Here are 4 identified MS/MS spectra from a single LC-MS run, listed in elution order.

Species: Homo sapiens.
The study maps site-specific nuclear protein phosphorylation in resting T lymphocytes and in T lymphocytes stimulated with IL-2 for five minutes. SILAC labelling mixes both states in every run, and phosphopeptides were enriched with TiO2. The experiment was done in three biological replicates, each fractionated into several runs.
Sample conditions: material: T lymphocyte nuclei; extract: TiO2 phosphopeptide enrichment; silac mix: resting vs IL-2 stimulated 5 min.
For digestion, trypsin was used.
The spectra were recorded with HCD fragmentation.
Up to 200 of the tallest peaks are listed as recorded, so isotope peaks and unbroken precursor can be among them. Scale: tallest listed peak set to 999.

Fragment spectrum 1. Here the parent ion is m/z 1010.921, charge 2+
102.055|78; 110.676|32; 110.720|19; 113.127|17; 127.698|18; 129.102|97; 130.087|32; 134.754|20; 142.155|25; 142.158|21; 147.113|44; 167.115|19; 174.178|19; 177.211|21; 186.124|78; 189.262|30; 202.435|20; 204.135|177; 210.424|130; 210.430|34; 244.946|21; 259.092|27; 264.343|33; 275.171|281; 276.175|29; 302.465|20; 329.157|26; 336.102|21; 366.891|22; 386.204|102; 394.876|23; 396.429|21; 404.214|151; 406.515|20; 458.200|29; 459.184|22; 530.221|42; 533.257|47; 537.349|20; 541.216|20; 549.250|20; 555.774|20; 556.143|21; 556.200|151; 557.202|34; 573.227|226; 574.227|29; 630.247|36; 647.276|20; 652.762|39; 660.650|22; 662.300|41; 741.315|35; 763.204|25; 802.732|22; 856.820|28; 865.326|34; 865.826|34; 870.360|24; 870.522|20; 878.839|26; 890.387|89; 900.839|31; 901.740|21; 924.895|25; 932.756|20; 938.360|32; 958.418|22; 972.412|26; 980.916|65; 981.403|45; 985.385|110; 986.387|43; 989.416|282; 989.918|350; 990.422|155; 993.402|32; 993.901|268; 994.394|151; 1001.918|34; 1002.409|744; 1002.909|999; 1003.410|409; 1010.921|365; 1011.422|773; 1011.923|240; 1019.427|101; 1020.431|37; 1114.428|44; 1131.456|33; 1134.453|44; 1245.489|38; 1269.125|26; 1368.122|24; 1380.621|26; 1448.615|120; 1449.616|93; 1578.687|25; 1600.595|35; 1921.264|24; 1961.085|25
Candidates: {"[Carbamyl]-EREDGKEDEGGNEEEAGK": "secure"}
Chemical formula: C77H121N25O39
Matched intensity: 59%
Source protein: High mobility group nucleosome-binding domain-containing protein 5 (HMGN5, P82970)
Neutral mass: 2019.827 Da
Annotated peaks: y1+ 147.113, y2+ 204.135, y3+ 275.171, y4+ 404.214, y5+ 533.257, y6+ 662.300, y9+ 890.387, y10+ 1019.427, y11+ 1134.453, y14+ 1448.615, y17++ 924.895, b2+ 329.157, b3+ 458.200, b4+ 573.227, b5+ 630.247, b8+ 1002.409, b9+ 1131.456, b11+ 1245.489, y1-H2O+ 129.102, y1-NH3+ 130.087, y2-H2O+ 186.124, y4-H2O+ 386.204, b4-NH3+ 556.200, b6-NH3+ 741.315, b7-NH3+ 870.360, b8-NH3+ 985.385, b9-NH3+ 1114.428, b14-NH3+ 1600.595, b15-NH3++ 865.326, b16-NH3++ 900.839, precursor-H2O++ 1001.918, precursor++ 1010.921, int(EE) 259.092, immonium E 102.055, y3+ isotope 276.175, b4-NH3+ isotope 557.202, b4+ isotope 574.227, b15-NH3++ isotope 865.826, b8-NH3+ isotope 986.387, b8+ isotope 1003.410, precursor++ isotope 1011.422, precursor++ 2nd isotope 1011.923, y10+ isotope 1020.431, y14+ isotope 1449.616

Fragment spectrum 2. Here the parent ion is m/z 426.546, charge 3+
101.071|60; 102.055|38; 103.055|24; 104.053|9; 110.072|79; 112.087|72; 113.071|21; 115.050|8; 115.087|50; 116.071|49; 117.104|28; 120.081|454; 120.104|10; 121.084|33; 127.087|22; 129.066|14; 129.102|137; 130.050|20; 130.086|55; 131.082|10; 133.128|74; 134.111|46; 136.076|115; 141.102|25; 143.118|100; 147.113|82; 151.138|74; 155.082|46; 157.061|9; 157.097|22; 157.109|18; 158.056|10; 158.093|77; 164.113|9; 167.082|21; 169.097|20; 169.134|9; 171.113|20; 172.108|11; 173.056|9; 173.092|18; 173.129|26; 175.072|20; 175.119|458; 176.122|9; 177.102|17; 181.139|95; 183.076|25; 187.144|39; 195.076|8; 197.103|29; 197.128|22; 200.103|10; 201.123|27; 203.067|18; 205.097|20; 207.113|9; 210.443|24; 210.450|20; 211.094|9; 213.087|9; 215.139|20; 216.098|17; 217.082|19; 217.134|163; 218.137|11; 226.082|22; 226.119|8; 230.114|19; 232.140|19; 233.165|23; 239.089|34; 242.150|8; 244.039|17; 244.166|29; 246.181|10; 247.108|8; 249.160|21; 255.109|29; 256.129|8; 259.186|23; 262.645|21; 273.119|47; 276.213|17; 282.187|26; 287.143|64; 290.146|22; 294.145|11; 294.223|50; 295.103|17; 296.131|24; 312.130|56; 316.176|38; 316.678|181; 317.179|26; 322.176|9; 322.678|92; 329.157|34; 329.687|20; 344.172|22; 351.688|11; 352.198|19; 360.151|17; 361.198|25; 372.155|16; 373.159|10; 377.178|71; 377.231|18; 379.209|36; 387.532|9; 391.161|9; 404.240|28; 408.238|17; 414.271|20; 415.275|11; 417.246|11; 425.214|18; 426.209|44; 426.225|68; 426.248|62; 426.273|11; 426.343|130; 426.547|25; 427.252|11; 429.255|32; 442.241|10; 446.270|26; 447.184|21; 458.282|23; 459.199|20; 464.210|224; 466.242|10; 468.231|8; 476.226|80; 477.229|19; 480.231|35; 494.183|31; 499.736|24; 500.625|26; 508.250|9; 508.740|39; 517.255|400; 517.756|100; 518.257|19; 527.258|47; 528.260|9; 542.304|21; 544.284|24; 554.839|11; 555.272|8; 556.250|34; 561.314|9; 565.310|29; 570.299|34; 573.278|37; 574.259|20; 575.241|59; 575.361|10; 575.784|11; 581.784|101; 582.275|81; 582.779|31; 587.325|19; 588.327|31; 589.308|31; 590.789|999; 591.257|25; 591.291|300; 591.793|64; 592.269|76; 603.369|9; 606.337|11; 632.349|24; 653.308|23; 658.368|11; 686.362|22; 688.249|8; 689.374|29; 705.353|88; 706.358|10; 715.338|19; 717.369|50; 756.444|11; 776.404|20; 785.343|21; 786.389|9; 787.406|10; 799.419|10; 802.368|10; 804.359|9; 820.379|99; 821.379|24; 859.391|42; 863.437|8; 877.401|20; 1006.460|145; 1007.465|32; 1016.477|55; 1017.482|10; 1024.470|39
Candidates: {"PFGRDLQSSDR": "secure"}
Chemical formula: C53H84N18O19
Matched intensity: 54%
Source protein: Glucose-6-phosphate 1-dehydrogenase (G6PD, P11413)
Neutral mass: 1276.616 Da
Annotated peaks: y1+ 175.119, y2+ 290.146, y3+ 377.178, y4+ 464.210, y5+ 592.269, y6+ 705.353, y7+ 820.379, y9++ 517.255, y10++ 590.789, b5+ 573.278, b5++ 287.143, b6+ 686.362, y1-H2O+ 157.109, y1-NH3+ 158.093, y2-NH3+ 273.119, y3-NH3+ 360.151, y4-NH3+ 447.184, y5-H2O+ 574.259, y5-NH3+ 575.241, y6-H2O++ 344.172, y7-H2O+ 802.368, y8-NH3++ 480.231, y9-NH3+ 1016.477, y9-H2O++ 508.250, y9-NH3++ 508.740, y10-H2O++ 581.784, y10-NH3++ 582.275, b5-H2O+ 555.272, b5-NH3+ 556.250, a2+ 217.134, a6+ 658.368, precursor+++ 426.547, int(SS-H2O) 157.061, int(SS) 175.072, int(FG-CO) 177.102, int(SD) 203.067, int(FG) 205.097, int(QS) 216.098, int(LQ) 242.150, int(GRD) 329.157, int(FGR) 361.198, int(GRDL) 442.241, int(FGRD) 476.226, immonium Q 101.071, immonium R-NH3 112.087, immonium F 120.081, immonium F isotope 121.084, y1+ isotope 176.122, a2+ isotope 218.137, int(FGRD) isotope 477.229, y9++ isotope 517.756, y9++ 2nd isotope 518.257, y10-NH3++ isotope 582.779, y10++ isotope 591.291, y10++ 2nd isotope 591.793, y6+ isotope 706.358, y7+ isotope 821.379, y9-NH3+ isotope 1017.482

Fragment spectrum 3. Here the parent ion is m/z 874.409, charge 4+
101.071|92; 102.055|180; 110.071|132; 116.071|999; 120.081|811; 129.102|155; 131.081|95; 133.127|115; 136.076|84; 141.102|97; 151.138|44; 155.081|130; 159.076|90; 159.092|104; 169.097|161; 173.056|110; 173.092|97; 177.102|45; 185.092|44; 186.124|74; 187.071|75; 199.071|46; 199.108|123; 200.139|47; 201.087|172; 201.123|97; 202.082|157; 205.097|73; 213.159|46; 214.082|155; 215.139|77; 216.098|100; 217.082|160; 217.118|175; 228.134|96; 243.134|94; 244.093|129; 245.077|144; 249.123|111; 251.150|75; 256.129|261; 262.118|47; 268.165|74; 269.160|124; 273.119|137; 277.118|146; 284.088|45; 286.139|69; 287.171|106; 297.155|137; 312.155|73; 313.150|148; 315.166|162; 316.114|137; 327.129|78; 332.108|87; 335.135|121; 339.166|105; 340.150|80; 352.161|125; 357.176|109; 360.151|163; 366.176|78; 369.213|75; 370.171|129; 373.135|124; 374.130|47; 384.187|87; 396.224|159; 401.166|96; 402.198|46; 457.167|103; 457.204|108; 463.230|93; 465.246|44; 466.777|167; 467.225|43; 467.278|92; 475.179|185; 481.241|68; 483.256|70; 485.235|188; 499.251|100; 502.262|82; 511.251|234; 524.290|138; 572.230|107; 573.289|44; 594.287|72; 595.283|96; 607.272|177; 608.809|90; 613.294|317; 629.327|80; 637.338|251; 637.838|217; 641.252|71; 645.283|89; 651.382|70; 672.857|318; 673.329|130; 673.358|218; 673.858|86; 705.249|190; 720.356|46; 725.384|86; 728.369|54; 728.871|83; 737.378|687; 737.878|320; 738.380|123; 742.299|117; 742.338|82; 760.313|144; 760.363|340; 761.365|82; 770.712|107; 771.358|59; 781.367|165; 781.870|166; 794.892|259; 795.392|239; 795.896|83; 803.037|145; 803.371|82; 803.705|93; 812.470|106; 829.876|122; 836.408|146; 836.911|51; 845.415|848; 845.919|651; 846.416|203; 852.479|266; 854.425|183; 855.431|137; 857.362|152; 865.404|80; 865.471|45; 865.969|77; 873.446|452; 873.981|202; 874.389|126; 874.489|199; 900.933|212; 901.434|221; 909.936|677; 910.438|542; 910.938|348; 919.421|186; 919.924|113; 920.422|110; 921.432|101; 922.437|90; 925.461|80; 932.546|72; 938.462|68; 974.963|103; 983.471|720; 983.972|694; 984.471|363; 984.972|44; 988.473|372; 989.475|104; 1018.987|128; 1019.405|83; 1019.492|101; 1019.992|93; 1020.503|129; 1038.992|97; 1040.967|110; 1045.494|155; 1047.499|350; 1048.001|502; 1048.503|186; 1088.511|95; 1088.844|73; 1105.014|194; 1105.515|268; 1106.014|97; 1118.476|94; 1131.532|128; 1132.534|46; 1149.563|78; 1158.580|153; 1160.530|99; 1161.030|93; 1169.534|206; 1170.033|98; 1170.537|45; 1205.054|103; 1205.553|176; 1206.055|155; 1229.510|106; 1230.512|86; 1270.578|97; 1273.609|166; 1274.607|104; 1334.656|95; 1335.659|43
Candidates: {"GSSPGIQDTLEAEDGAFETDEAPEDRILSC[Carbamidomethyl]RK picked at isotope +1": "probable"}
Chemical formula: C144H229N41O58S
Matched intensity: 48%
Source protein: WD repeat-containing protein 3 (WDR3, Q9UNX4)
Neutral mass: 3493.607 Da (M+1 peak)
Annotated peaks: y7+ 932.546, y7++ 466.777, y8++ 524.290, y10++ 637.338, y11++ 672.857, y12++ 737.378, y13++ 794.892, y14++ 845.415, y15++ 909.936, y16++ 983.471, y17++ 1018.987, y18++ 1047.499, y19++ 1105.014, y20++ 1169.534, y21++ 1205.054, b6+ 499.251, b8+ 742.338, y1-H2O+ 129.102, y12-H2O++ 728.369, y12-NH3++ 728.871, y14-H2O++ 836.408, y15-H2O++ 900.933, y16-NH3++ 974.963, y18-NH3++ 1038.992, y20-H2O++ 1160.530, b3-H2O+ 214.082, b6-H2O+ 481.241, b10-H2O+ 938.462, int(DGA) 244.093, int(PGI) 268.165, int(AED) 316.114, int(IQD) 357.176, int(AEDG) 373.135, int(PGIQ) 396.224, int(PGIQD) 511.251, immonium Q 101.071, immonium E 102.055, immonium F 120.081, y7++ isotope 467.278, y10++ isotope 637.838, y11++ isotope 673.358, y11++ 2nd isotope 673.858, y12++ isotope 737.878, y12++ 2nd isotope 738.380, y13++ isotope 795.392, y13++ 2nd isotope 795.896, y14-H2O++ isotope 836.911, y14++ isotope 845.919, y14++ 2nd isotope 846.416, y15-H2O++ isotope 901.434, y15++ isotope 910.438, y15++ 2nd isotope 910.938, y16++ isotope 983.972, y16++ 2nd isotope 984.471, y16++ 3rd isotope 984.972, y17++ isotope 1019.492, y17++ 2nd isotope 1019.992, y17++ 3rd isotope 1020.503, y18++ isotope 1048.001, y18++ 2nd isotope 1048.503, y19++ isotope 1105.515, y19++ 2nd isotope 1106.014, y20-H2O++ isotope 1161.030, y20++ isotope 1170.033, y20++ 2nd isotope 1170.537, y21++ isotope 1205.553, y21++ 2nd isotope 1206.055

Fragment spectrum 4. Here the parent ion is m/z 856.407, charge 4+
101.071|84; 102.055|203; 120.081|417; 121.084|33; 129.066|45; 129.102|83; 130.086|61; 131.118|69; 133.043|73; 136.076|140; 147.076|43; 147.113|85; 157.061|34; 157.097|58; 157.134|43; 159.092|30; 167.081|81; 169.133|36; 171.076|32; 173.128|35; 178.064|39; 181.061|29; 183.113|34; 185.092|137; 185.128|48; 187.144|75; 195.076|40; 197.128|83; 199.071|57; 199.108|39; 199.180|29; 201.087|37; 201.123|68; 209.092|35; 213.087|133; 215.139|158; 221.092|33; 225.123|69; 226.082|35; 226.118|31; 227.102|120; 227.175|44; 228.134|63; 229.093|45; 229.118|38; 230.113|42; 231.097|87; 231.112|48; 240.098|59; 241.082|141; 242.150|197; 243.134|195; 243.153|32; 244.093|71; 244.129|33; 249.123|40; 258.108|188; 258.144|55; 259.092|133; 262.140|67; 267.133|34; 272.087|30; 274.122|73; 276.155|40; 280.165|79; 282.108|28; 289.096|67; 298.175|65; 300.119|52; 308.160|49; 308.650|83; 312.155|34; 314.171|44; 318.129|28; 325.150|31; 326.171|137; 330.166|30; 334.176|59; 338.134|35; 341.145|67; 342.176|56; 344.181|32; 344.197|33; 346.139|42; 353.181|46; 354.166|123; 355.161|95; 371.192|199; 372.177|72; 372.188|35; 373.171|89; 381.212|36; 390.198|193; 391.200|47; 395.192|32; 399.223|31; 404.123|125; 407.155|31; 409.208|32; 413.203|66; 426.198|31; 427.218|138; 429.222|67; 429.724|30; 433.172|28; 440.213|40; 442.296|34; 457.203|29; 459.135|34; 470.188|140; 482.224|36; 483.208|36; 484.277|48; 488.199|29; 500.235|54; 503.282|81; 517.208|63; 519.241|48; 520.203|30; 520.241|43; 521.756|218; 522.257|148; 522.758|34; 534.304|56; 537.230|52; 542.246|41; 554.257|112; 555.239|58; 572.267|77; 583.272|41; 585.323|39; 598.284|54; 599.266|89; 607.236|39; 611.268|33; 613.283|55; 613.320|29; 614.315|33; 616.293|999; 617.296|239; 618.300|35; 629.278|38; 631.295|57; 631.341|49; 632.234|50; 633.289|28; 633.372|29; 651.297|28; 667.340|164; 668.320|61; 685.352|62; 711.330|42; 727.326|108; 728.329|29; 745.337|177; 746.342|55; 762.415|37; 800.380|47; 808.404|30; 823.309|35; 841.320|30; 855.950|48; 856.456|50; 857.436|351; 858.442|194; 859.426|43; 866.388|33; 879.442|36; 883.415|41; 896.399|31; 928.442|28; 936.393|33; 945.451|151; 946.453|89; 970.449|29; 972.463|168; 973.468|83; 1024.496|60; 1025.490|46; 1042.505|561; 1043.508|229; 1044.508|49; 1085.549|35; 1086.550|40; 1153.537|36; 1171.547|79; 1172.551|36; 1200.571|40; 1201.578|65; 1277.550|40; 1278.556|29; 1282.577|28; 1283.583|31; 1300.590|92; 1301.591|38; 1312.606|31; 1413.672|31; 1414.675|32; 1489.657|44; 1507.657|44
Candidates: {"ETINNLDTSSSDFTILQEIEEPSLEPENEK picked at isotope +1": "probable"}
Chemical formula: C145H229N35O60
Matched intensity: 68%
Source protein: Scaffold attachment factor B1 (SAFB, Q15424)
Neutral mass: 3421.599 Da (M+1 peak)
Annotated peaks: y1+ 147.113, y2+ 276.155, y3+ 390.198, y4+ 519.241, y5+ 616.293, y5++ 308.650, y6+ 745.337, y6++ 373.171, y8+ 945.451, y9+ 1042.505, y9++ 521.756, y10+ 1171.547, y11+ 1300.590, y12+ 1413.672, b2+ 231.097, b3+ 344.181, b5+ 572.267, b6+ 685.352, b7+ 800.380, b12+ 1277.550, y1-H2O+ 129.102, y1-NH3+ 130.086, y2-H2O+ 258.144, y3-H2O+ 372.188, y5-H2O+ 598.284, y5-NH3+ 599.266, y6-H2O+ 727.326, y9-H2O+ 1024.496, y10-H2O+ 1153.537, y11-H2O+ 1282.577, b2-H2O+ 213.087, b3-H2O+ 326.171, b4-H2O+ 440.213, b5-H2O+ 554.257, b5-NH3+ 555.239, b6-H2O+ 667.340, b6-NH3+ 668.320, b8-H2O+ 883.415, b9-H2O+ 970.449, b14-H2O+ 1507.657, a1+ 102.055, int(PS-CO) 157.097, int(PS-H2O) 167.081, int(SL-CO) 173.128, int(SL-H2O) 183.113, int(PS) 185.092, int(TI-CO) 187.144, int(TI-H2O) 197.128, int(EP-CO) 199.108, int(IL-CO) 199.180, int(SL) 201.123, int(EP-H2O) 209.092, int(TI) 215.139, int(EI-H2O) 225.123, int(EN-H2O) 226.082, int(EP) 227.102, int(IL) 227.175, int(IN) 228.134, int(NN) 229.093, int(LD) 229.118, int(QE-CO) 230.113, int(FT-H2O) 231.112, int(QE-H2O) 240.098, int(EE-H2O) 241.082, int(LQ) 242.150, int(EI) 243.134, int(EN) 244.093, int(FT) 249.123, int(QE) 258.108, int(EE) 259.092, int(PSL-H2O) 280.165, int(PSL) 298.175, int(LDT-H2O) 312.155, int(LDT) 330.166, int(PEN) 341.145, int(INN) 342.176, int(LQE-H2O) 353.181, int(EIE-H2O) 354.166, int(LQE) 371.192, int(EIE) 372.177, int(EPSL) 427.218, int(NNLD) 457.203, int(EPEN) 470.188, int(ILQE) 484.277, int(QEIE) 500.235, immonium Q 101.071, immonium F 120.081, immonium F isotope 121.084, int(LQ) isotope 243.153, y3+ isotope 391.200, y4+ isotope 520.241, y9++ isotope 522.257, y9++ 2nd isotope 522.758, y5+ isotope 617.296, y5+ 2nd isotope 618.300, y6-H2O+ isotope 728.329, y6+ isotope 746.342, y8+ isotope 946.453, y9-H2O+ isotope 1025.490, y9+ isotope 1043.508, y9+ 2nd isotope 1044.508, y10+ isotope 1172.551, b12+ isotope 1278.556, y11-H2O+ isotope 1283.583, y11+ isotope 1301.591, y12+ isotope 1414.675